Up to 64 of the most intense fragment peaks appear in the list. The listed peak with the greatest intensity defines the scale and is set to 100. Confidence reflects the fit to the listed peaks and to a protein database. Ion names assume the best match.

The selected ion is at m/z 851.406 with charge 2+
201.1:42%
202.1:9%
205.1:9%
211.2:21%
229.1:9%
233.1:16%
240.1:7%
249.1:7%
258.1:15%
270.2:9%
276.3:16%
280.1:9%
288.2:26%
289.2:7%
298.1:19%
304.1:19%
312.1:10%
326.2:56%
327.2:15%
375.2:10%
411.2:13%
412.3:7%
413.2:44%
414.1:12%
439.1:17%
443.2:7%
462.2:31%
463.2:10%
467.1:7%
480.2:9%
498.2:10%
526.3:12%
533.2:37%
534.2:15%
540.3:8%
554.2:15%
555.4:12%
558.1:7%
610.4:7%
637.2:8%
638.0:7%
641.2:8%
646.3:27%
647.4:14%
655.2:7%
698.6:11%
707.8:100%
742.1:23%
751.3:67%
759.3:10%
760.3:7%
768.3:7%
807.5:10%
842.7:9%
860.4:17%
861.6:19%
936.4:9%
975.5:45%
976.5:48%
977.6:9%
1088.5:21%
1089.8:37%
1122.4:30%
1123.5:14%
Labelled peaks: 480.2 [y4] | 807.5 [y7] | 936.4 [y8] | 1122.4 [y9] | 233.1 [b2] | 304.1 [b3] | 467.1 [b4] | 375.2 [y3-H2O] | 462.2 [y4-H2O] | 205.1 [a2] | 276.3 [a3] | 439.1 [a4] | 842.7 [precursor-H2O^2] | 463.2 [y4-H2O 13C] | 1123.5 [y9 13C]
Sequence: TMAYIWEDVLSMSR
Confidence: highly likely
PTMs: none
Calculated monoisotopic mass: 1700.7902 Da
Backbone bonds with an ion: 7 of 13
Protein: Plipastatin synthase subunit A (ppsA, P39845)
Location: 2015-2028
Protein's organism: Bacillus subtilis
Measured neutral mass: 1700.797 Da
Order not fixed by the main ion series: T1-M2, D8-L10, S11-R14

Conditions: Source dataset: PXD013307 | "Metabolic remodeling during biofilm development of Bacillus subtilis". The sample analysed here came from Bacillus subtilis subsp. subtilis NCIB 3610 = ATCC 6051 = DSM 10. Experimental condition: strain: NCIB 3610; material: pellicle biofilm cells; time: 32 h. Protease for the digest: trypsin. MS2 fragmentation method: HCD. MS2 resolution: low (0.5 m/z tolerance).